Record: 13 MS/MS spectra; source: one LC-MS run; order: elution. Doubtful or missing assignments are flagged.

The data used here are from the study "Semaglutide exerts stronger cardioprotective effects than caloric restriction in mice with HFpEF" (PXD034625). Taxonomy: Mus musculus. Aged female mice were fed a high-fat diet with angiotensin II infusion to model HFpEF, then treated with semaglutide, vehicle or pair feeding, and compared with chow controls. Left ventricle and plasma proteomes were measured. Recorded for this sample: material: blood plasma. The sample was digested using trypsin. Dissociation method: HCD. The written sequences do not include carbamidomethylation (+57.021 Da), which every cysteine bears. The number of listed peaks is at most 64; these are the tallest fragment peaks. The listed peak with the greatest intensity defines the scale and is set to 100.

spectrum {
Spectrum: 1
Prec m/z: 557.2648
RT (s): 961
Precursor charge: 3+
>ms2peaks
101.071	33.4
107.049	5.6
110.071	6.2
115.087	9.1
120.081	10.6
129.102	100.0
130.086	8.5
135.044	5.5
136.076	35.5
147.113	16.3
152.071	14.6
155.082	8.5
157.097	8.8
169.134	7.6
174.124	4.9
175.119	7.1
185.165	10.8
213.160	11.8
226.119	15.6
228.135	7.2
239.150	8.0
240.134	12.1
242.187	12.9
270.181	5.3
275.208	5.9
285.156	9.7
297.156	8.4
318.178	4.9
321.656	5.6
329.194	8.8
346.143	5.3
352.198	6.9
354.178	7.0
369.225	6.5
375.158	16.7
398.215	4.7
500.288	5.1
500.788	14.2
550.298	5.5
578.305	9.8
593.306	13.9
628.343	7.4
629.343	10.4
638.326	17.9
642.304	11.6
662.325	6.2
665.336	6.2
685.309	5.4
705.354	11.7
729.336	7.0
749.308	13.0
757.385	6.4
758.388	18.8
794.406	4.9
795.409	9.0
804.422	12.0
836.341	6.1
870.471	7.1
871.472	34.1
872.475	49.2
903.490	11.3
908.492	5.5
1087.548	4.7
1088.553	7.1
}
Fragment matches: {"y1": 175.119, "y3": 329.194, "y6": 749.308, "y6^2": 375.158, "y7": 836.341, "b2": 157.097, "b3": 285.156, "b8": 638.326, "a2": 129.102, "int PGA": 226.119, "int PGAA": 297.156, "int QPGA": 354.178, "imm(Q)": 101.071}
Top hit: VGQPGAAGPVSPM[Dioxidation]CPGR
Est. probability: 40%
Next best: none

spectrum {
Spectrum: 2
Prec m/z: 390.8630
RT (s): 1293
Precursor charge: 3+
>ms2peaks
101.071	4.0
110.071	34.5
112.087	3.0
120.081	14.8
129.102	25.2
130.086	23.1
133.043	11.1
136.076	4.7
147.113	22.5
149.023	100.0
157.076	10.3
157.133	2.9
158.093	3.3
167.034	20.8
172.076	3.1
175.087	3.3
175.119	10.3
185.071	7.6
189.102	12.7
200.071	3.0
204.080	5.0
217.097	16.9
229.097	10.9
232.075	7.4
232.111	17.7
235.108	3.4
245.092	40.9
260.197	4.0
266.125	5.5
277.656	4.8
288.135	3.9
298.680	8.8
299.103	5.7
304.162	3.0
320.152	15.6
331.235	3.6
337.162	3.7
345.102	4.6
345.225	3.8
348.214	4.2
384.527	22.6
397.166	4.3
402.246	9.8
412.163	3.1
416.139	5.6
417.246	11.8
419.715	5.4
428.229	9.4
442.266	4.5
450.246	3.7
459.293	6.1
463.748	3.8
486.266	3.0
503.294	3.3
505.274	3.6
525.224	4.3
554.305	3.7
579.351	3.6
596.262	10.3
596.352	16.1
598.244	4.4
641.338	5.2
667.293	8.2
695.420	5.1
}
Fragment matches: {"y1": 147.113, "y2": 260.197, "y3": 331.235, "y4": 459.293, "y5": 596.352, "y5^2": 298.680, "y6": 695.420, "y6^2": 348.214, "y7^2": 428.229, "y8^2": 463.748, "b2": 245.092, "y1-H2O": 129.102, "y1-NH3": 130.086, "y4-NH3": 442.266, "y7-NH3^2": 419.715, "b7-NH3^2": 412.163, "a2": 217.097, "a3": 288.135, "int HQA": 337.162, "int CVH": 397.166, "int HQAL": 450.246, "int CVHQ": 525.224, "imm(Q)": 101.071, "imm(H)": 110.071, "imm(F)": 120.081, "imm(C(cam))": 133.043}
Top hit: D[Dehydrated]FACVHQALK
Est. probability: 90%
Next best: none
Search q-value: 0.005
Protein match: Plasma protease C1 inhibitor (Serping1, P97290)
Protein positions: 207-216

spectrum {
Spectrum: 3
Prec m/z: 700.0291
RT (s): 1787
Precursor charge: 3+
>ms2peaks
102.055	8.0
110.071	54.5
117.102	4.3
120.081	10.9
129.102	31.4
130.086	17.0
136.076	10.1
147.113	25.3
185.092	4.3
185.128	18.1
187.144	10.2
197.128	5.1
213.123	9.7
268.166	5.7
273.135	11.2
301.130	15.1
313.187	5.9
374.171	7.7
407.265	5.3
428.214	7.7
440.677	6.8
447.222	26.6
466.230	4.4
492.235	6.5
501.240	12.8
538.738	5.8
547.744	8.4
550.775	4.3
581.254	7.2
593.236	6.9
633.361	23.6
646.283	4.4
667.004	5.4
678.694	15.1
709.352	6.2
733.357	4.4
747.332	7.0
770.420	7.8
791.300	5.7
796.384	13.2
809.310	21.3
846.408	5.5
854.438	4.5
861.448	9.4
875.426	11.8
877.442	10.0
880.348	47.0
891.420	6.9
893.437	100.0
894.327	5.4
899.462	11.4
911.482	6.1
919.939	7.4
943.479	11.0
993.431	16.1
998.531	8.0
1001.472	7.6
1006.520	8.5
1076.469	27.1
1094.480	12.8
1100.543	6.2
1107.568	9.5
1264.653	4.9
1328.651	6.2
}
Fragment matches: {"y1": 147.113, "y3": 407.265, "y5": 633.361, "y6": 770.420, "y7": 899.462, "y8": 998.531, "y16^2": 943.479, "b2": 213.123, "b8": 854.438, "b9": 1001.472, "b9^2": 501.240, "b10": 1100.543, "b10^2": 550.775, "b12": 1328.651, "b13^2": 733.357, "b15^2": 846.408, "b16^2": 919.939, "y1-H2O": 129.102, "y1-NH3": 130.086, "y16-CH4SO^2": 911.482, "b9-H2O^2": 492.235, "b12-CH4SO": 1264.653, "a2": 185.128, "precursor-CH4SO^3": 678.694, "int PEF": 374.171, "imm(E)": 102.055, "imm(H)": 110.071, "imm(F)": 120.081}
Top hit: [Delta:H(2)C(2)]-VSEARPSTM[Oxidation]VVEHPEFLK
Est. probability: 65%
Next best: none

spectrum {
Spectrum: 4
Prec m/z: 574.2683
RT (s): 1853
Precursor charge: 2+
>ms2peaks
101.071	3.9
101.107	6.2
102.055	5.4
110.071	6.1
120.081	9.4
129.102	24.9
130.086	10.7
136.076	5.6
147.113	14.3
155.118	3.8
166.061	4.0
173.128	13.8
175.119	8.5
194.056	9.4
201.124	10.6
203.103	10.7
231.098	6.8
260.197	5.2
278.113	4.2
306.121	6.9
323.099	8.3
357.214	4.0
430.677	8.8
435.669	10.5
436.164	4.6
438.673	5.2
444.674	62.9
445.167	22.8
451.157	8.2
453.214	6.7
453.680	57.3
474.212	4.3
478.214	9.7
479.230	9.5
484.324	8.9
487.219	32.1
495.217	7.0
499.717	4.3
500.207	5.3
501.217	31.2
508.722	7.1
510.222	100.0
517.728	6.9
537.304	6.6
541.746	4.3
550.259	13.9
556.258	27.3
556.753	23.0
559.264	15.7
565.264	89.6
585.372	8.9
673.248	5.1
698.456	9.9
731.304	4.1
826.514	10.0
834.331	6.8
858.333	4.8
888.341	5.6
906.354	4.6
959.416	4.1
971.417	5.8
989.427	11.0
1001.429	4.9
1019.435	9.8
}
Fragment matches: {"y1": 147.113, "y2": 260.197, "y4": 537.304, "y7": 834.331, "y8^2": 474.212, "y9^2": 517.728, "b2": 201.124, "b8": 888.341, "b9": 1001.429, "y1-H2O": 129.102, "y1-NH3": 130.086, "y3-NH3": 357.214, "y5-NH3": 673.248, "y9-H2O^2": 508.722, "a2": 173.128, "precursor-H2O^2": 565.264, "imm(K)": 101.107, "imm(Y)": 136.076}
Top hit: LSISGDYNLK + a calcium ion in place of two protons (+37.947 Da) (site open)
Est. probability: 75%
Next best: none

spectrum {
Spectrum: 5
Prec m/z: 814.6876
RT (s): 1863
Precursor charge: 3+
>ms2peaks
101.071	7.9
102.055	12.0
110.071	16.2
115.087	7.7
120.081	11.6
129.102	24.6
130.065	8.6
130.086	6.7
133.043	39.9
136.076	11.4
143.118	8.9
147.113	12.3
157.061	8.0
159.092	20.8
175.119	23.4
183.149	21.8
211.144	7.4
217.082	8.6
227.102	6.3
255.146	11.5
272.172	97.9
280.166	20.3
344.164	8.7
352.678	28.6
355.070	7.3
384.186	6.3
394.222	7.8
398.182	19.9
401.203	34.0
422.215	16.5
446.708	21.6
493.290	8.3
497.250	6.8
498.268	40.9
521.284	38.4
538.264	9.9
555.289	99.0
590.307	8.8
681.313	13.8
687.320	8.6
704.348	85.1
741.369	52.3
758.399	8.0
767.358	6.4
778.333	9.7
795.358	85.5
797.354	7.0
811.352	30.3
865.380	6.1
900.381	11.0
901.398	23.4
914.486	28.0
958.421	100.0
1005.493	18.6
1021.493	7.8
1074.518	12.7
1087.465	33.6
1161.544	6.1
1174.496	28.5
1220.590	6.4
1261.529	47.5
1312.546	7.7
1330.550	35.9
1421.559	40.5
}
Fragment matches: {"y1": 175.119, "y2": 272.172, "y4": 498.268, "y5": 555.289, "y6": 741.369, "y7": 901.398, "y8": 958.421, "y9": 1087.465, "y10": 1174.496, "y11": 1261.529, "y12": 1421.559, "b4": 422.215, "b5": 521.284, "b6": 681.313, "b7": 795.358, "b7^2": 398.182, "b9": 1021.493, "y2-NH3": 255.146, "y3-NH3": 384.186, "y5-NH3": 538.264, "b7-NH3": 778.333, "a2": 143.118, "a4": 394.222, "a5": 493.290, "a7": 767.358, "int SE": 217.082, "int PE": 227.102, "imm(E)": 102.055, "imm(H)": 110.071, "imm(C(cam))": 133.043, "imm(W)": 159.092}
Top hit: AVNHVCNP[Oxidation]LCSSEGCWGPEPR
Est. probability: 60%
Next best: none

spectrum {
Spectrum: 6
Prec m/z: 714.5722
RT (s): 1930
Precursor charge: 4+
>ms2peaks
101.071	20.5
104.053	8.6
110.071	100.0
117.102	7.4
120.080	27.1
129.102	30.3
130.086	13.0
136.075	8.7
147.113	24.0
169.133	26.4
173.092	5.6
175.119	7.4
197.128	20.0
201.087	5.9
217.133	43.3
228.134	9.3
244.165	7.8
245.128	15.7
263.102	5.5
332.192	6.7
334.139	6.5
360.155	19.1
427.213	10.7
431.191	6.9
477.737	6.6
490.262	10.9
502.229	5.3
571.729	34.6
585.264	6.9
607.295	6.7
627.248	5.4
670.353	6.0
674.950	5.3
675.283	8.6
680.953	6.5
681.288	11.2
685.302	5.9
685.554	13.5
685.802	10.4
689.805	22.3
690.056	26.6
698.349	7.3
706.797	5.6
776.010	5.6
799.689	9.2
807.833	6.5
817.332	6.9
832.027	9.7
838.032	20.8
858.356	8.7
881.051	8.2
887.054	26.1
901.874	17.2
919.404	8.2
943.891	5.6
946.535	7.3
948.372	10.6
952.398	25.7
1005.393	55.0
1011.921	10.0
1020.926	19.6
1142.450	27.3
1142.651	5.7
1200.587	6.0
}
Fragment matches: {"y1": 147.113, "y3": 332.192, "y5": 490.262, "y8": 817.332, "y9": 948.372, "y10": 1005.393, "y11": 1142.450, "y11^2": 571.729, "y14^2": 706.797, "y16^2": 807.833, "y17^2": 858.356, "y18^2": 901.874, "y19^2": 952.398, "y20^2": 1020.926, "y20^3": 680.953, "y23^3": 776.010, "y24^3": 799.689, "y25^3": 838.032, "y26^3": 887.054, "y27^3": 919.404, "y27^4": 689.805, "b2": 197.128, "y1-H2O": 129.102, "y1-NH3": 130.086, "y12-NH3^2": 627.248, "y19-NH3^2": 943.891, "y20-H2O^2": 1011.921, "a2": 169.133, "int AT": 173.092, "int PF-CO": 217.133, "int PF": 245.128, "int FD": 263.102, "int FDA": 334.139, "int PFD": 360.155, "int PFDA": 431.191, "int PFDAA": 502.229, "imm(Q)": 101.071, "imm(M)": 104.053, "imm(H)": 110.071, "imm(F)": 120.080, "y20^3 isotope": 681.288, "y27^4 isotope": 690.056}
Top hit: VPFDAATLHTSTAMAAQHGMDD[Dehydrated]DGTGQK
Est. probability: 30%
Next best: VPFDAATLHTSTAMAAQHGMD[Dehydrated]DDGTGQK 30%; VPFDAATLHTSTAMAAQHGMDDD[Dehydrated]GTGQK 30%
The doubt is over which residue is modified.
Protein match: Gelsolin (Gsn, P13020)
Protein positions: 418-445

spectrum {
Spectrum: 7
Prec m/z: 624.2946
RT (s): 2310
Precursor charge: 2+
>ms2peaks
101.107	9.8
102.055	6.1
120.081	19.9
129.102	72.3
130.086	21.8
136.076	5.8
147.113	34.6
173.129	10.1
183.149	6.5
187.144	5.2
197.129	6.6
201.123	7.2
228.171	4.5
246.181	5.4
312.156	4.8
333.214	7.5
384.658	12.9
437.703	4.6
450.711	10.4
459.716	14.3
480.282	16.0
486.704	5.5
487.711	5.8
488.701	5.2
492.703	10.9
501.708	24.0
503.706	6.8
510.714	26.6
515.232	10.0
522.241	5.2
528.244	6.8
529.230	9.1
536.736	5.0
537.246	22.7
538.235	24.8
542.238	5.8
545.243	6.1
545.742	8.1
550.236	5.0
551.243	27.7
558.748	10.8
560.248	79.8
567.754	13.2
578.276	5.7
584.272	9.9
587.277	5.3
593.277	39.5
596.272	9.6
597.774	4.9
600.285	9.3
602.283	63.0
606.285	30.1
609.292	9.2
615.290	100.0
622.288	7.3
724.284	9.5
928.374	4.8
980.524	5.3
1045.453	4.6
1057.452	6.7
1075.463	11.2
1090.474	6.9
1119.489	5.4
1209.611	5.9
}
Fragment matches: {"y1": 147.113, "y2": 246.181, "y3": 333.214, "y4": 480.282, "y8^2": 459.716, "y10^2": 567.754, "b2": 201.123, "y1-H2O": 129.102, "y1-NH3": 130.086, "y2-H2O": 228.171, "y8-H2O^2": 450.711, "y9-H2O^2": 515.232, "y10-H2O^2": 558.748, "b3-H2O": 312.156, "a2": 173.129, "precursor-H2O^2": 615.290, "imm(K)": 101.107, "imm(E)": 102.055, "imm(F)": 120.081}
Top hit: LSEALTDFSVK + a calcium ion in place of two protons (+37.947 Da) (site open)
Est. probability: 90%
Next best: none
Protein match: Plasma protease C1 inhibitor (Serping1, P97290)
Protein positions: 147-157

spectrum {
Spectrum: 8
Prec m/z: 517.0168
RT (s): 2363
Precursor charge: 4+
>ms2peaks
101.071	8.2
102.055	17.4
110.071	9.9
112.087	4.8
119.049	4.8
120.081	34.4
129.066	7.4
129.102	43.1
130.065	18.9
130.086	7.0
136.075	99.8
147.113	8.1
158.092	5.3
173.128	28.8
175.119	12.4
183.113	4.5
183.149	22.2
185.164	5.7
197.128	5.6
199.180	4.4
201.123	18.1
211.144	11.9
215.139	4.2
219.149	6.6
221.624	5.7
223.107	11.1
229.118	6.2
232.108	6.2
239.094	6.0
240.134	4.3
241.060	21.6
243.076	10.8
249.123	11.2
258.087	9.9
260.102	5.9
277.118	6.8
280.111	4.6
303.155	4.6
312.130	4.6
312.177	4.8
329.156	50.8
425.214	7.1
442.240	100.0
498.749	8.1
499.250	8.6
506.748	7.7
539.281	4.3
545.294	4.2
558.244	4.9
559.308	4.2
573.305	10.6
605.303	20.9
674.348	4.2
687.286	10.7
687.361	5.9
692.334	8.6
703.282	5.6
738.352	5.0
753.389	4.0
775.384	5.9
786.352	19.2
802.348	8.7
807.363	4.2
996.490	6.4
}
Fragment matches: {"y1": 175.119, "y3": 329.156, "y4": 442.240, "y4^2": 221.624, "y5": 605.303, "y5^2": 303.155, "y6": 692.334, "y7": 807.363, "b2": 201.123, "b5": 545.294, "b7": 775.384, "b10^2": 573.305, "b12^2": 687.361, "y1-NH3": 158.092, "y3-NH3": 312.130, "y4-NH3": 425.214, "b2-H2O": 183.113, "a2": 173.128, "int LD": 229.118, "imm(E)": 102.055, "imm(R-NH3)": 112.087, "imm(Y)": 136.075}
Top hit: SLKDTTEKELLDSYID[Dehydrated]GR
Est. probability: 85%
Next best: none
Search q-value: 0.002
Protein match: Prothrombin (F2, P19221)
Protein positions: 343-360

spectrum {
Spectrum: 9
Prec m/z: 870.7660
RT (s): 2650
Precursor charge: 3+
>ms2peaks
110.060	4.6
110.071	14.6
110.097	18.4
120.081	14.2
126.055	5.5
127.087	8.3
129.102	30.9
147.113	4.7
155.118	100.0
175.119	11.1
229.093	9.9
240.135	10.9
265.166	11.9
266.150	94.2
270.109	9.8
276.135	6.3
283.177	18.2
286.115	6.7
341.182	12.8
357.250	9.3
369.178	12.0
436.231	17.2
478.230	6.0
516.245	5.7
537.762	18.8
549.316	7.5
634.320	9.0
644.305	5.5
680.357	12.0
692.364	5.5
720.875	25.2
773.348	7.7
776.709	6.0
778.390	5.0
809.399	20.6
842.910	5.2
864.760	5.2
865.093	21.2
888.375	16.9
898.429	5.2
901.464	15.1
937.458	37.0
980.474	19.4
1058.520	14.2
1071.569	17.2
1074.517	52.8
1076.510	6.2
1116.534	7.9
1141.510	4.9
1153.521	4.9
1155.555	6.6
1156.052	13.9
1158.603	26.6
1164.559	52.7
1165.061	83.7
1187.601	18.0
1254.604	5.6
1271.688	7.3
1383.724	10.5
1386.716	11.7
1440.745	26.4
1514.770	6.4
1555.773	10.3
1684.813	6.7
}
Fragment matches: {"y1": 175.119, "y4": 436.231, "y5": 549.316, "y6": 680.357, "y7": 809.399, "y8": 937.458, "y9": 1074.517, "y9^2": 537.762, "y10": 1187.601, "y12": 1383.724, "y12^2": 692.364, "y13": 1440.745, "y13^2": 720.875, "y14": 1555.773, "y14^2": 778.390, "y15": 1684.813, "y15^2": 842.910, "y17^2": 980.474, "y19^2": 1058.520, "y21^2": 1164.559, "y21^3": 776.709, "b2": 283.177, "b20^2": 1116.534, "y16-NH3^2": 898.429, "y21-H2O^2": 1155.555, "y21-NH3^2": 1156.052, "b2-H2O": 265.166, "b2-NH3": 266.150, "b4-NH3": 478.230, "b6-NH3": 634.320, "b10-NH3": 1153.521, "a1": 127.087, "precursor-H2O^3": 864.760, "precursor-NH3^3": 865.093, "int PDG": 270.109, "int FQ": 276.135, "int KPD": 341.182, "int PDGV": 369.178, "int PDGVF": 516.245, "int PDGVFQ": 644.305, "imm(H)": 110.071, "imm(F)": 120.081, "y21^2 isotope": 1165.061}
Top hit: [Delta:H(2)C(2)]-QKPDGVFQEDGPVIHQEMIGGFR
Est. probability: 35%
Next best: none

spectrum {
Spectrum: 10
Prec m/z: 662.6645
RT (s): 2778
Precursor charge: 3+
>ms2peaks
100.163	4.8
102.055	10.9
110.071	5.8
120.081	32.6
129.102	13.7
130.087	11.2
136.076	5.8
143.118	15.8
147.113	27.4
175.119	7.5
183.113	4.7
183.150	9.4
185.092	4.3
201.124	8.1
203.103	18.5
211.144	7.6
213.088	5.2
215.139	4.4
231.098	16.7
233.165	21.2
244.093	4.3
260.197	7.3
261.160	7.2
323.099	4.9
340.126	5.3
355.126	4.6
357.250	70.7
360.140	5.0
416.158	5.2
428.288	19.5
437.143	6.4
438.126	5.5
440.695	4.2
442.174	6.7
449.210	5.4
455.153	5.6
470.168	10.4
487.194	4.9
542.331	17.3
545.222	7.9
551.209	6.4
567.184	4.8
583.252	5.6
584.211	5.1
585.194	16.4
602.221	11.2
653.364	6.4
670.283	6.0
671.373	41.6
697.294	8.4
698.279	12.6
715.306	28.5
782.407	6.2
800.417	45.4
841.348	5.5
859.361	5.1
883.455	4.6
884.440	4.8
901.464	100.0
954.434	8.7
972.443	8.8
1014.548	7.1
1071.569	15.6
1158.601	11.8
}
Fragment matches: {"y1": 147.113, "y2": 260.197, "y3": 357.250, "y4": 428.288, "y5": 542.331, "y6": 671.373, "y7": 800.417, "y8": 901.464, "y9": 1014.548, "y10": 1071.569, "y11": 1158.601, "b2": 261.160, "b7": 715.306, "b10": 972.443, "y1-H2O": 129.102, "y1-NH3": 130.087, "y6-H2O": 653.364, "y7-H2O": 782.407, "y8-H2O": 883.455, "y8-NH3": 884.440, "b6-NH3": 583.252, "b7-H2O": 697.294, "b7-NH3": 698.279, "b10-H2O": 954.434, "a2": 233.165, "int LS-H2O": 183.113, "int PL-CO": 183.150, "int LS": 201.124, "int TE-CO": 203.103, "int PL": 211.144, "int TE-H2O": 213.088, "int IT": 215.139, "int TE": 231.098, "int EN": 244.093, "int N[Ammonia-loss]NGA": 340.126, "int TEE": 360.140, "int FN[Ammonia-loss]NG": 416.158, "imm(E)": 102.055, "imm(F)": 120.081}
Top hit: IFN[Ammonia-loss]NGADLSGITEENAPLK
Est. probability: 35%
Next best: IFNN[Ammonia-loss]GADLSGITEENAPLK 35%
The doubt is over which residue is modified.

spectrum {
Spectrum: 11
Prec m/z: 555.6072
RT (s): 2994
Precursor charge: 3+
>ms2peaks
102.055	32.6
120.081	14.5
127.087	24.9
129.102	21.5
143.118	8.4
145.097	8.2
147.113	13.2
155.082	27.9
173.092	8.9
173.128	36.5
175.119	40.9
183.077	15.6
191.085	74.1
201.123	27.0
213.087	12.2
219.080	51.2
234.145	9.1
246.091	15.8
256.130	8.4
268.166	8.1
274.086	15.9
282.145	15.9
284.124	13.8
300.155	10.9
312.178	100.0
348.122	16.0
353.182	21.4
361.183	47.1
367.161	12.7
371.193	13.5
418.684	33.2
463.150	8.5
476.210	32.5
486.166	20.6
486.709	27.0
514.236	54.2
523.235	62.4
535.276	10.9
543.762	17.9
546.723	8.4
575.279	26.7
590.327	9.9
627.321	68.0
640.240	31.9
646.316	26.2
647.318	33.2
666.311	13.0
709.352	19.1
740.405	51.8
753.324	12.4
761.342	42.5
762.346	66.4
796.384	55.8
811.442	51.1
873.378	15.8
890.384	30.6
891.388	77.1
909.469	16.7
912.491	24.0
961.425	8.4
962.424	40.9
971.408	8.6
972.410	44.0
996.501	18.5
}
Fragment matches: {"y1": 175.119, "y2": 312.178, "y4": 514.236, "y5": 627.321, "y6": 740.405, "y7": 811.442, "y8": 912.491, "y11^2": 590.327, "b2": 274.086, "b4": 486.166, "b6": 640.240, "b7": 753.324, "a2": 246.091, "int PGL": 268.166, "int PDPG": 367.161}
Top hit: [Delta:H(2)C(2)]-CSPDPGLTALLSDHR
Est. probability: 85%
Next best: none
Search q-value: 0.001
Protein match: Hemopexin (Hpx, Q91X72)
Protein positions: 255-269

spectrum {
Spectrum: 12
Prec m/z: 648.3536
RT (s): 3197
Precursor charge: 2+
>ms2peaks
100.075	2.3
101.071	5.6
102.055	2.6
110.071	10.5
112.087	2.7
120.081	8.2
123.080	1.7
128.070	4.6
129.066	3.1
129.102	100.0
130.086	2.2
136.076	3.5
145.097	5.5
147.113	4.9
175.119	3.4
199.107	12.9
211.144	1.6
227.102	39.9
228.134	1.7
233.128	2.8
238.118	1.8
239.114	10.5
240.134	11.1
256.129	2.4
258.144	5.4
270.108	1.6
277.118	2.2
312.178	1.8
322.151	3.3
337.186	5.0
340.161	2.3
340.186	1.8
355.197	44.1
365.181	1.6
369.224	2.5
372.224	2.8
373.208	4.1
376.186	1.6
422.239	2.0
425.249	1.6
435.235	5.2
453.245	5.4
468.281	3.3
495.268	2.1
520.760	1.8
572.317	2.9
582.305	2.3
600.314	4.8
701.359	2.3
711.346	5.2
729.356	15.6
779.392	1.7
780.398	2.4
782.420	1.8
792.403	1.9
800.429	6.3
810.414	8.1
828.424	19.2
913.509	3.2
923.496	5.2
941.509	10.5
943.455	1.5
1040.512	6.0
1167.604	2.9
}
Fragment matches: {"y1": 147.113, "y2": 258.144, "y3": 355.197, "y4": 468.281, "b2": 239.114, "b3": 340.161, "b4": 453.245, "b5": 600.314, "b6": 729.356, "b6^2": 365.181, "b7": 828.424, "b8": 941.509, "y1-H2O": 129.102, "y1-NH3": 130.086, "y2-H2O": 240.134, "y3-H2O": 337.186, "y6-NH3^2": 340.186, "b3-H2O": 322.151, "b4-H2O": 435.235, "b5-H2O": 582.305, "b6-H2O": 711.346, "b7-H2O": 810.414, "b8-H2O": 923.496, "a4": 425.249, "a5": 572.317, "a6": 701.359, "a7": 800.429, "a8": 913.509, "int LP": 211.144, "int FE": 277.118, "int FEV": 376.186, "imm(E)": 102.055, "imm(H)": 110.071, "imm(F)": 120.081}
Top hit: HTTIFEVLPE[Dehydrated]K
Est. probability: 80%
Next best: none

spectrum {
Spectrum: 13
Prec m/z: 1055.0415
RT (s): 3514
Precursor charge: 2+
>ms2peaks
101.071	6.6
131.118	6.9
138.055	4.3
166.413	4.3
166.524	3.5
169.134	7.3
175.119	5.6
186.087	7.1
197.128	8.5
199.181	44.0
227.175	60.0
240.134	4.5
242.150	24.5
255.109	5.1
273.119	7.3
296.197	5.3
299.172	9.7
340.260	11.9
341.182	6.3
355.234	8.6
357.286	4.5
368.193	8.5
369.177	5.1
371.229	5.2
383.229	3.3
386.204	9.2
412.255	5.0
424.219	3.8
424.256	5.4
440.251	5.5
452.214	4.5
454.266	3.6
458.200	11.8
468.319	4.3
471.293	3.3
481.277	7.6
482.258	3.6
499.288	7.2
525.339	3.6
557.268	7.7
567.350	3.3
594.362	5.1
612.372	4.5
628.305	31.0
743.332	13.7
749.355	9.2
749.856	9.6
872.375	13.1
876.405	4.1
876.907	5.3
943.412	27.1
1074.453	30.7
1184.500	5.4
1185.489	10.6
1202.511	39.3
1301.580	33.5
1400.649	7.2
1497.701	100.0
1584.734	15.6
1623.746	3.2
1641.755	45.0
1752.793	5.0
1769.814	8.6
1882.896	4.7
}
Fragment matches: {"y1": 175.119, "y4": 458.200, "y5": 557.268, "y6": 628.305, "y7": 743.332, "y8": 872.375, "y9": 943.412, "y10": 1074.453, "y11": 1202.511, "y12": 1301.580, "y13": 1400.649, "y14": 1497.701, "y14^2": 749.355, "y15": 1584.734, "y16": 1641.755, "y17": 1769.814, "y18": 1882.896, "b2": 227.175, "b3": 340.260, "b4": 468.319, "b5": 525.339, "b6": 612.372, "y11-H2O": 1184.500, "y11-NH3": 1185.489, "y16-H2O": 1623.746, "y17-NH3": 1752.793, "y17-H2O^2": 876.405, "b6-H2O": 594.362, "a2": 199.181, "int PV-CO": 169.134, "int QG": 186.087, "int PV": 197.128, "int LQ": 242.150, "int QGS-H2O": 255.109, "int QGS": 273.119, "int PVV": 296.197, "int LQG": 299.172, "int GSPV": 341.182, "int ILQ": 355.234, "int SPVV": 383.229, "int LQGS": 386.204, "int ILQG": 412.255, "int PVVQ": 424.256, "imm(Q)": 101.071, "y14^2 isotope": 749.856, "y17-H2O^2 isotope": 876.907}
Top hit: IILQGSPVVQMAEDAVD[Dehydrated]GER
Est. probability: 65%
Next best: IILQGSPVVQMAEDAVDGE[Dehydrated]R 25%
The doubt is over which residue is modified.
Protein match: Complement C3 (C3, P01027)
Protein positions: 980-999